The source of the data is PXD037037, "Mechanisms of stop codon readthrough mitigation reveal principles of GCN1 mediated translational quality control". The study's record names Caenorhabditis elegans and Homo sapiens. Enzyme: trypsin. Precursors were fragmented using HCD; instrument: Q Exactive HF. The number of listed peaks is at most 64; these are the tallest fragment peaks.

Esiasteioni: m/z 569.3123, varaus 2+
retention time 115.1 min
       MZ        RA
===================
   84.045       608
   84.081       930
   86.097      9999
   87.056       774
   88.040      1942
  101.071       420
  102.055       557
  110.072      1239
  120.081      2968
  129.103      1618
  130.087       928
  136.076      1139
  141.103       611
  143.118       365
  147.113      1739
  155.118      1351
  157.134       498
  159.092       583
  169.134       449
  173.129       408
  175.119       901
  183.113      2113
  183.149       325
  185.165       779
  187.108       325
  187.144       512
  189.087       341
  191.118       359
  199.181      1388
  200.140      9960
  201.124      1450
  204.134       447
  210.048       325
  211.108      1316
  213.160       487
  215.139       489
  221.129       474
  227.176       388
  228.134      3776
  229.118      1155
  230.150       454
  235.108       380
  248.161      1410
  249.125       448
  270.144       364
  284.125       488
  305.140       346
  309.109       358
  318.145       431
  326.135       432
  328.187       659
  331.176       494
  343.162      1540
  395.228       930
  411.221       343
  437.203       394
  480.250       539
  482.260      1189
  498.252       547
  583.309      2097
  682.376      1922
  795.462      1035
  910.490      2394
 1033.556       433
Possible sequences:
#1 NLDIVTSFTK	high, 99%
Modified residues: none; Chemical formula: C51H84N12O17; Precursor error: +2.0 ppm; Intensity explained: 77%; Cleavages seen: 8 of 9; From protein: CYtochrome P450 family (cyp-37a1, Q9XVA6); Protein positions: 250-259; Protein's organism: Caenorhabditis elegans; Precursor neutral mass: 1136.610 Da
Labelled peaks:
ion	m/z
imm(K-NH3)	84.081
imm(L/I)	86.097
a(1)	87.056
imm(D)	88.040
imm(F)	120.081
y(1)-H2O	129.103
y(1)-NH3	130.087
y(1)	147.113
VT-CO internal	173.129
VT-H2O internal	183.113
IV-CO internal	185.165
TS internal	189.087
a(2)	200.140
VT internal	201.124
b(2)-NH3	211.108
IV internal	213.160
FT-CO internal	221.129
b(2)	228.134
LD internal	229.118
y(2)-H2O	230.150
SF internal	235.108
y(2)	248.161
FT internal	249.125
b(3)-NH3	326.135
DIV internal	328.187
b(3)	343.162
y(3)	395.228
TSFT internal	437.203
y(4)	482.260
y(5)	583.309
y(6)	682.376
y(7)	795.462
y(8)	910.490